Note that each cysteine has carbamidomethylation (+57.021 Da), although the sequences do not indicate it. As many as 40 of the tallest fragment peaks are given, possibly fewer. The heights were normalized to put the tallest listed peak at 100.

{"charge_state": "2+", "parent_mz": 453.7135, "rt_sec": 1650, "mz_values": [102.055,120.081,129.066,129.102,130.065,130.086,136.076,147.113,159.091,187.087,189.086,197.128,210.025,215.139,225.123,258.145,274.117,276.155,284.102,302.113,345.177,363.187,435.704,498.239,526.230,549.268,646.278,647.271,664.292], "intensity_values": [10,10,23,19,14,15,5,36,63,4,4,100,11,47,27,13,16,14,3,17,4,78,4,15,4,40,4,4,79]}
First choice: EIDWSEK
Chance of being right: 99%
PTMs: none; Formula: C40H59N9O15; Precursor error: -0.7 ppm; Explained intensity: 72%; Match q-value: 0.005; Species: Toxoplasma gondii
Fragment ions:
- 102.055: a1
- 129.102: y1-H2O
- 130.086: y1-NH3
- 147.113: y1
- 159.091: imm(W)
- 215.139: a2
- 225.123: b2-H2O
- 258.145: y2-H2O
- 274.117: int. WS
- 276.155: y2
- 302.113: int. DW
- 345.177: y3-H2O
- 363.187: y3
- 526.230: b4-H2O
- 549.268: y4
- 646.278: y5-H2O
- 647.271: y5-NH3
- 664.292: y5

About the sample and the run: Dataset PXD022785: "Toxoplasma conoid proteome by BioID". The sample was prepared from Toxoplasma gondii RH. Conditions of this sample: strain: RH Δku80 TATi; material: tachyzoites; treatment: biotin; dose: 150 µM; time: 24 h; medium: ED1 medium in human foreskin fibroblasts; extract: streptavidin pulldown. The digesting enzyme was trypsin. Note that the instrument was Q Exactive.